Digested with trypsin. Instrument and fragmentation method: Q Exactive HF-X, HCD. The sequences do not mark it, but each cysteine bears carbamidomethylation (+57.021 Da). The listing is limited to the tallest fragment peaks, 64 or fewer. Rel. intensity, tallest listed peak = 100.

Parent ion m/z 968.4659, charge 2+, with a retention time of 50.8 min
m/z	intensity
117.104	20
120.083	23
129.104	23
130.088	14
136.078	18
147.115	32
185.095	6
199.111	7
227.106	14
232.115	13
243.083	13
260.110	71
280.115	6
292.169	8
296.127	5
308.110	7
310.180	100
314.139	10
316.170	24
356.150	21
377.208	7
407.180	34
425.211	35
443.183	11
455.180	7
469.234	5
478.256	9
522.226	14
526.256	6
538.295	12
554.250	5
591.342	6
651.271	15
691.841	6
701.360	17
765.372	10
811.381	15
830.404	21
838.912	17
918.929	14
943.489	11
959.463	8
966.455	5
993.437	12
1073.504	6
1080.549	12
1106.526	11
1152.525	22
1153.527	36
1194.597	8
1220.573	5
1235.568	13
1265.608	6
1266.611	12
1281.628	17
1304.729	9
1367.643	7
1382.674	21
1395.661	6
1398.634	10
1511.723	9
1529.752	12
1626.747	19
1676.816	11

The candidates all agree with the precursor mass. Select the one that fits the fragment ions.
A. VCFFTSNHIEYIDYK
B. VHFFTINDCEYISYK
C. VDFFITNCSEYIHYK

Option A, VCFFTSNHIEYIDYK.

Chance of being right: 99%
Ion assignments: 310.180: y(2), 260.110: b(2), 425.211: y(3), 407.180: b(3), 147.115: y(1), 120.083: Imm-F, 129.104: y(1)-H2O, 830.404: y(6), 1382.674: y(11), 1626.747: b(13), 136.078: Imm-Y, 701.360: y(5), 838.912: y(13)++, 1281.628: y(10), 918.929: y(14)++, 130.088: y(1)-NH3, 232.115: a(2), 1235.568: b(10), 1529.752: y(12), 538.295: y(4), 1080.549: y(8), 993.437: b(8), 1676.816: y(13), 943.489: y(7), 1106.526: b(9), 765.372: y(12)++, 1398.634: b(11), 1511.723: b(12), 292.169: y(2)-H2O, 1194.597: y(9), 959.463: parent-H2O++, 308.110: int. CF, 455.180: int. CFF, 526.256: a(4), 691.841: y(11)++, 280.115: int. CF-CO, 554.250: b(4)
Probably mixed in: EPSPEEIGEEMDLTTEK (2+, m/z 967.44): 227.106: b(2), 314.139: b(3), 377.208: y(3), 478.256: y(4), 591.342: y(5), 966.455: y(8), 1152.525: y(10), 1265.608: y(11)